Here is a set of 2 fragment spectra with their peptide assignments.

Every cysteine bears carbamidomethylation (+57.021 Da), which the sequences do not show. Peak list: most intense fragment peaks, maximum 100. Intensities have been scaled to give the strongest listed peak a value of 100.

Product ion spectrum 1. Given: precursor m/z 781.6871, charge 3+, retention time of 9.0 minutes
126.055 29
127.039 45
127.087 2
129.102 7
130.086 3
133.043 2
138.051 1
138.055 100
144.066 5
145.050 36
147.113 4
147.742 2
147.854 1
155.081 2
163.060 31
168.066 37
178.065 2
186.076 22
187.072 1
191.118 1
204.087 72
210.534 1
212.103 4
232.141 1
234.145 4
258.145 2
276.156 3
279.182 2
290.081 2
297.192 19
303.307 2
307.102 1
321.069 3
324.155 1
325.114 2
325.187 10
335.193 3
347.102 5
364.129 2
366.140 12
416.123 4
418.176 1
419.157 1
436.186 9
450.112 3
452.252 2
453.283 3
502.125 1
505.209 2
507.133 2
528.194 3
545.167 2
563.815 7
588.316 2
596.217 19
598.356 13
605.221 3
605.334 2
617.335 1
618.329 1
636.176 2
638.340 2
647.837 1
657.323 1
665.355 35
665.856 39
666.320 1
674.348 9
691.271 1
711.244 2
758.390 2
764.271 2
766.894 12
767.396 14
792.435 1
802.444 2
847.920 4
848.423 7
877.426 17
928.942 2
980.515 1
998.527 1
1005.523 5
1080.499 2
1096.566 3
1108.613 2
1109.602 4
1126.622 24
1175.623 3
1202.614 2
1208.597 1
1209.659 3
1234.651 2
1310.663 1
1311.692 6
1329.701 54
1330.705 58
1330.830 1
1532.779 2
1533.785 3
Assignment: GPGIKPN[Glycan:HexNAc2Hex5]QTSK (0.90)
Formula: C94H159N17O51 | Mass error: +1.0 ppm | Bonds covered: 7 of 10 | Residues the ladder does not order: G1-P2, P6-Q8
Marked peaks: {"147.113": "y1", "234.145": "y2", "335.193": "y3", "674.348": "y6", "802.444": "y7", "155.081": "b2", "212.103": "b3", "325.187": "b4", "453.283": "b5", "792.435": "b8", "980.515": "b10", "129.102": "y1-H2O", "130.086": "y1-NH3", "657.323": "y6-NH3", "127.087": "a2", "297.192": "a4", "138.055": "HexNAc fragment oxonium", "144.066": "HexNAc fragment oxonium", "168.066": "HexNAc-2H2O oxonium", "186.076": "HexNAc-H2O oxonium", "204.087": "HexNAc oxonium", "366.140": "HexHexNAc oxonium", "528.194": "Hex2HexNAc oxonium", "563.815": "Y0^2+", "665.355": "Y1^2+", "766.894": "Y2^2+", "847.920": "Y3^2+", "928.942": "Y4^2+", "1126.622": "Y0", "1329.701": "Y1", "1532.779": "Y2", "665.856": "Y1^2+ M+1", "767.396": "Y2^2+ M+1", "848.423": "Y3^2+ M+1", "1330.705": "Y1 M+1", "1533.785": "Y2 M+1"}

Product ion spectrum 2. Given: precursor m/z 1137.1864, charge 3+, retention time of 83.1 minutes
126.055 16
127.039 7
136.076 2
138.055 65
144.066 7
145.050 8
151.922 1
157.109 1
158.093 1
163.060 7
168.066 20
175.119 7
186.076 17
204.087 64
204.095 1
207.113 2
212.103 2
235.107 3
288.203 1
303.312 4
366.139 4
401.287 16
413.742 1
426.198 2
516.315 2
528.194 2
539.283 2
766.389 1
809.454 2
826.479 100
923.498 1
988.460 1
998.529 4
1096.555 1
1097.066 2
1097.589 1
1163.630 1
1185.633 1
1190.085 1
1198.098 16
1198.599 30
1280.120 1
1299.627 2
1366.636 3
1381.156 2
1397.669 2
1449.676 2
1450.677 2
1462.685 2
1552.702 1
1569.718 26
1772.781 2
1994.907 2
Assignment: AYVFERN[Glycan:HexNAc2Hex5]QSVGDPNVDLIR with an M+1 precursor (0.90)
Formula: C142H226N30O66 | Bonds covered: 9 of 18 | Residues the ladder does not order: A1-Y2, V3-R6, N7-S9, G11-D12, P13-V15
Marked peaks: {"175.119": "y1", "288.203": "y2", "401.287": "y3", "516.315": "y4", "826.479": "y7", "413.742": "y7^2+", "998.529": "y9", "1097.589": "y10", "235.107": "b2", "766.389": "b6", "1366.636": "b12", "157.109": "y1-H2O", "158.093": "y1-NH3", "809.454": "y7-NH3", "923.498": "y8-H2O", "207.113": "a2", "138.055": "HexNAc fragment oxonium", "144.066": "HexNAc fragment oxonium", "168.066": "HexNAc-2H2O oxonium", "186.076": "HexNAc-H2O oxonium", "204.087": "HexNAc oxonium", "366.139": "HexHexNAc oxonium", "528.194": "Hex2HexNAc oxonium", "1096.555": "Y0^2+", "1198.098": "Y1^2+", "1299.627": "Y2^2+", "212.103": "internal PN", "426.198": "internal DPNV", "539.283": "internal PNVDL", "136.076": "imm Y", "1097.066": "Y0^2+ M+1", "1198.599": "Y1^2+ M+1"}

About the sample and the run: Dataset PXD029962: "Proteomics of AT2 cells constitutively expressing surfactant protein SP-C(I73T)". Sampled organism(s): Mus musculus. Digestion protease: trypsin. The spectra come from Q Exactive HF, and fragmentation was by HCD.